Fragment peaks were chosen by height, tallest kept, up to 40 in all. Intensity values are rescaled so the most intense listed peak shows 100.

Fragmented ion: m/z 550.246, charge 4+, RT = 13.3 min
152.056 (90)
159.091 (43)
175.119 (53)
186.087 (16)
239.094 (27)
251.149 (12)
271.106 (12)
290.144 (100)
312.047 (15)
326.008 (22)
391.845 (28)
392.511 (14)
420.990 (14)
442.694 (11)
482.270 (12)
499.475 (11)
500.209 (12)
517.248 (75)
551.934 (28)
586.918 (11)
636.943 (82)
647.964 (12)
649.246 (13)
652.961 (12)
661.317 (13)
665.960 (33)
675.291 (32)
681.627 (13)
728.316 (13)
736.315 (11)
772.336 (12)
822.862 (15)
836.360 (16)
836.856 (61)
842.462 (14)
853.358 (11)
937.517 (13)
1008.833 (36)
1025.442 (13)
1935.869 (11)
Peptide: [+27.9949]-SAPRPGGGAMDRRPDEDDDR (prob. 30%); else none of these (prob. 70%)
Annotated peaks:
152.056 (90) (?)
159.091 (43) (?)
175.119 (53) (y1)
186.087 (16) (internal GGA)
239.094 (27) (?)
251.149 (12) (?)
271.106 (12) (?)
290.144 (100) (y2)
312.047 (15) (?)
326.008 (22) (?)
391.845 (28) (y9+++)
392.511 (14) (?)
420.990 (14) (?)
442.694 (11) (?)
482.270 (12) (?)
499.475 (11) (?)
500.209 (12) (y8-H2O++)
517.248 (75) (b15+++)
551.934 (28) (?)
586.918 (11) (y16+++)
636.943 (82) (b18+++)
647.964 (12) (?)
649.246 (13) (y5)
652.961 (12) (?)
661.317 (13) (?)
665.960 (33) (?)
675.291 (32) (b19+++)
681.627 (13) (?)
728.316 (13) (?)
736.315 (11) (?)
772.336 (12) (?)
822.862 (15) (?)
836.360 (16) (?)
836.856 (61) (?)
842.462 (14) (?)
853.358 (11) (?)
937.517 (13) (?)
1008.833 (36) (?)
1025.442 (13) (b11)
1935.869 (11) (?)

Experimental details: This one is from Caulobacter vibrioides NA1000. Protease: trypsin. Fragment spectra were generated by HCD and measured on Q Exactive.